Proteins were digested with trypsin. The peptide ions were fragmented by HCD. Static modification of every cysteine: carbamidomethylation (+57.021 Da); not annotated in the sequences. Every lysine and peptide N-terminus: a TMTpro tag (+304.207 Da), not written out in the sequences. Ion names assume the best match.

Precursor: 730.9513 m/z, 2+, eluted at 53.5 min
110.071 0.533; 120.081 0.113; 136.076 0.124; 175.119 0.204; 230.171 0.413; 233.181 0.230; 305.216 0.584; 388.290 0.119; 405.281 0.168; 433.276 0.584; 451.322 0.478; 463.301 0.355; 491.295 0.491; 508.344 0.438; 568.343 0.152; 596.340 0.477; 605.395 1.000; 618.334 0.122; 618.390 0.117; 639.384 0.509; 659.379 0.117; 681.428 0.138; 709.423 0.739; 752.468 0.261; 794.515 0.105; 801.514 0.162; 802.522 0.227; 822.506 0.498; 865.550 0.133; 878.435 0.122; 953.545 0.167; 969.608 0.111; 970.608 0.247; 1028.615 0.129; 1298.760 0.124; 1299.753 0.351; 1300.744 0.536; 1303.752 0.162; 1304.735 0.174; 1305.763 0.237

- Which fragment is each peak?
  {"709.423": "b3", "305.216": "cleaved tag", "433.276": "b1", "639.384": "y3", "822.506": "b4", "451.322": "y1", "596.340": "b2", "508.344": "y2", "752.468": "y4", "405.281": "a1", "953.545": "b5", "568.343": "a2", "681.428": "a3", "865.550": "y5", "1028.615": "y6", "136.076": "imm. Y", "794.515": "a4"}

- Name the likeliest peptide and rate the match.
  QYLIMGK 90%

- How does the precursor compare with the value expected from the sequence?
  Compared with the calculated m/z (730.9432), the error amounts to +11.1 ppm.

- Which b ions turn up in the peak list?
  b1, b2, b3, b4 and b5.

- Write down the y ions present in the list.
  y1, y2, y3, y4, y5 and y6.